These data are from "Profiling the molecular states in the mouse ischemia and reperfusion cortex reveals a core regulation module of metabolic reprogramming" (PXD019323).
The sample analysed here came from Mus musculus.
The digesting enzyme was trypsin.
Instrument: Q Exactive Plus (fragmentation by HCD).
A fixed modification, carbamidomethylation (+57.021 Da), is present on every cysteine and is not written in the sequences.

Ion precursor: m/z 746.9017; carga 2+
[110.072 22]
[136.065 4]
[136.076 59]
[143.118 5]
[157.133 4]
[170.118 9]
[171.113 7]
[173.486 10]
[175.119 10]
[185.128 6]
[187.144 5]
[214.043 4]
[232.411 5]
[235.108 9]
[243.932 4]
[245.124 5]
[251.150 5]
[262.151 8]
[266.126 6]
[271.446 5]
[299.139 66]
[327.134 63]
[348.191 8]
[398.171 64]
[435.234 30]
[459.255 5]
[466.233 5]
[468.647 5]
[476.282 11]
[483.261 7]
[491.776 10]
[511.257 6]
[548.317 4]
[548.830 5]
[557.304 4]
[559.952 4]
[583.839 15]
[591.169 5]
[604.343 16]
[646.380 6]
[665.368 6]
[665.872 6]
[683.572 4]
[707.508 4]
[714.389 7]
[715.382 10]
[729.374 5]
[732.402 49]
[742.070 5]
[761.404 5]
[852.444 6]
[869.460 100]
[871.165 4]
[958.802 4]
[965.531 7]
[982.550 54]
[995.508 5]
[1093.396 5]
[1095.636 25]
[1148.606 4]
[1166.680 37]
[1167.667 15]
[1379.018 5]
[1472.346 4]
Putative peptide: YYALLHQQK[hydroxyisobutyryl]SR
Reliability: probable
Mods: hydroxyisobutyrylation on K9
Elemental formula: C68H105N19O19
Mass error: +3.6 ppm
Matched intensity: 77%
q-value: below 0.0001
Neutral mass: 1491.789 Da
Stretches of unproven order: none
What each peak is:
869.460: y6+
299.139: a2+
398.171: b3+
327.134: b2+
136.076: Imm-Y
982.550: y7+
732.402: y5+
435.234: y6++
1095.636: y8+
110.072: Imm-H
604.343: y4+
583.839: y9++
476.282: y3+
491.776: y7++
175.119: y1+
235.108: int(YA)
348.191: int(YAL)
262.151: y2+
483.261: y7-NH3++
714.389: y5-H2O+
665.872: y10++ M+1
266.126: int(HQ)
185.128: int(AL)
511.257: b4+
665.368: y10++
251.150: int(LH)
761.404: b6+
459.255: y3-NH3+
245.124: y2-NH3+
548.317: y8++
157.133: int(AL-CO)